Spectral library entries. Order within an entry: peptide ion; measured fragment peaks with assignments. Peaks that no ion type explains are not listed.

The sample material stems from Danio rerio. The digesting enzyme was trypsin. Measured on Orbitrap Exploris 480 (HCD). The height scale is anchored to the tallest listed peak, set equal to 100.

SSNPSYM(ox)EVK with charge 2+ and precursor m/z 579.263
129.102:81% (y1-H2O)
130.087:25% (y1-NH3)
147.077:18% (a2)
147.113:100% (y1)
175.071:13% (b2)
246.182:13% (y2)
435.208:45% (y7++)
522.263:9% (y4)
685.321:13% (y5)
708.360:10% (y6-CH4SO)
772.354:22% (y6)
805.411:51% (y7-CH4SO)
869.408:83% (y7)
Confidence: 0.99

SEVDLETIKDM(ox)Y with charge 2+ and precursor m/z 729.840
136.076:23% (imm Y)
189.088:42% (a2)
217.083:100% (b2)
316.151:17% (b3)
431.180:33% (b4)
444.138:12% (y3)
572.234:58% (y4)
630.302:12% (b11-H2O++)
685.317:13% (y5)
786.367:20% (y6)
897.409:15% (y7-H2O)
915.410:17% (y7)
1143.530:17% (y9)
Confidence: 0.99

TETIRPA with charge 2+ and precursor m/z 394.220
112.087:2% (imm R-NH3)
187.108:12% (y2)
187.143:4% (int TI-CO)
203.103:55% (a2)
213.088:2% (b2-H2O)
215.140:2% (int TI)
231.098:19% (b2)
326.183:6% (y3-NH3)
343.208:16% (y3)
371.241:11% (int TIR)
456.293:16% (y4)
500.284:2% (int ETIR)
539.329:2% (y5-H2O)
557.341:100% (y5)
601.333:2% (b5)
668.372:12% (y6-H2O)
686.384:17% (y6)
Confidence: 0.99

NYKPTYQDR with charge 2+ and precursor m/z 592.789
136.076:8% (imm Y)
175.119:8% (y1)
250.119:26% (a2)
278.114:4% (b2)
292.167:4% (int YK)
389.182:2% (b3-NH3)
390.188:4% (y6++)
418.209:1% (y3)
445.227:2% (y7-H2O++)
445.723:2% (y7-NH3++)
454.237:7% (y7++)
581.268:2% (y4)
584.277:3% (p-NH3++)
605.257:1% (int PTYQD)
682.316:6% (y5)
761.358:3% (y6-H2O)
762.348:4% (y6-NH3)
779.369:100% (y6)
907.465:12% (y7)
Confidence: 0.99